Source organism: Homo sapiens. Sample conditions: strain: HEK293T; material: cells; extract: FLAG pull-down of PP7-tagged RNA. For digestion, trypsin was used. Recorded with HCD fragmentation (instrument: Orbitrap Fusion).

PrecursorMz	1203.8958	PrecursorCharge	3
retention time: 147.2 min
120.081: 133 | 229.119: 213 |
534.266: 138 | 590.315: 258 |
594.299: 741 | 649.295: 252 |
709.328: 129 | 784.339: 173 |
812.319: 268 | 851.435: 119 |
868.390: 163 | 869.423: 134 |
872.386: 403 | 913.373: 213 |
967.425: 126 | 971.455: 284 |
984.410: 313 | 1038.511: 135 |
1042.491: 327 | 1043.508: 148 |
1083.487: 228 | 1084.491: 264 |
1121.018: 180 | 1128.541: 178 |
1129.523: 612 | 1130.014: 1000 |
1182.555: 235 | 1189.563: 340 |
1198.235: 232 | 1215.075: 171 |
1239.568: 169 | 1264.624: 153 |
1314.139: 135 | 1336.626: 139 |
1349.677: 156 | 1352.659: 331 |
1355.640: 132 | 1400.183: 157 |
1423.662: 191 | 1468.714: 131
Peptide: VEMEDAHTAVVGIPHGLEDWSFFAVYDGHAGSR[Label:13C(6)15N(4)]
Confidence: 0.99
Mods: a heavy SILAC label on R33; Chemical formula: C155[13C]6H231N39[15N]4O50S; Calculated monoisotopic mass: 3608.6658 Da; Share of listed intensity explained: 66%; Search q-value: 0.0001; Source protein: Protein phosphatase 1B (PPM1B, O75688); Protein positions: 34-66
Fragment assignments: 594.299 -> y6, 1129.523 -> y20²⁺, 872.386 -> y8, 1189.563 -> y11, 1352.659 -> b13, 1042.491 -> y10, 984.410 -> b9, 971.455 -> y9, 812.319 -> b7, 1084.491 -> b10 M+1, 649.295 -> int PHGLED, 1182.555 -> b11, 1198.235 -> precursor-NH3³⁺, 1083.487 -> b10, 913.373 -> b8, 229.119 -> b2, 1423.662 -> y13, 1121.018 -> y20-NH3²⁺, 1128.541 -> b21-H2O²⁺, 1239.568 -> b12, 1336.626 -> y12, 534.266 -> int PHGLE, 120.081 -> immonium F, 709.328 -> y7